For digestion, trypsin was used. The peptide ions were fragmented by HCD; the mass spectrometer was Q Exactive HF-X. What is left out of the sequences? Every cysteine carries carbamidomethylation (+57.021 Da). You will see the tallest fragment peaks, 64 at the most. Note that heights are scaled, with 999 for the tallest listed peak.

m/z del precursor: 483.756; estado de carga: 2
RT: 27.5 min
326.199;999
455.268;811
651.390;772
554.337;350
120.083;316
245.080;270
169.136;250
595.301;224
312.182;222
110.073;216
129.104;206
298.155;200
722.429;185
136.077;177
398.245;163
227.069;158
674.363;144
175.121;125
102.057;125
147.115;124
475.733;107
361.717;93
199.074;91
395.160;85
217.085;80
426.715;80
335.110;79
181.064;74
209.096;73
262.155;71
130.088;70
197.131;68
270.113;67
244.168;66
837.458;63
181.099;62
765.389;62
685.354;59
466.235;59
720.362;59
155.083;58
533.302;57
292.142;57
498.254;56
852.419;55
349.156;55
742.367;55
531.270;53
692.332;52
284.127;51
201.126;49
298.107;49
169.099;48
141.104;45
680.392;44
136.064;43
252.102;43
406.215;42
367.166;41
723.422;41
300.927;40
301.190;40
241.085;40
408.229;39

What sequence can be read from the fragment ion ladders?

At charge 2+, a precursor m/z of 483.756 gives a neutral mass of 965.497 Da.

y series (read from the C-terminus; start 19.018, water plus a proton):
y1 147.115: +128.097 = K
y2 244.168: +97.053 = P
y3 301.190: +57.022 = G
y4 398.245: +97.055 = P
y5 455.268: +57.023 = G
y6 554.337: +99.069 = V
y7 651.390: +97.053 = P
y8 722.429: +71.039 = A
y9 837.458: +115.029 = D
What remains between the final y ion and the whole peptide (MH+)? 129.05 = E

It matches EDAPVGPGPK, which is 965.482 Da by calculation.

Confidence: 0.99
Annotation:
y1	147.115
y2	244.168
y3	301.190
y4	398.245
y5	455.268
y6	554.337
y7	651.390
y7²⁺	326.199
y8	722.429
y8²⁺	361.717
y9	837.458
b2	245.080
y1-H2O	129.104
y1-NH3	130.088
b2-H2O	227.069
b3-H2O	298.107
b4-H2O	395.160
a1	102.057
a2	217.085
internal AP-CO	141.104
internal GP	155.083
internal AP	169.099
internal PV-CO	169.136
internal PV	197.131
internal DAP	284.127
internal PVGPG	408.229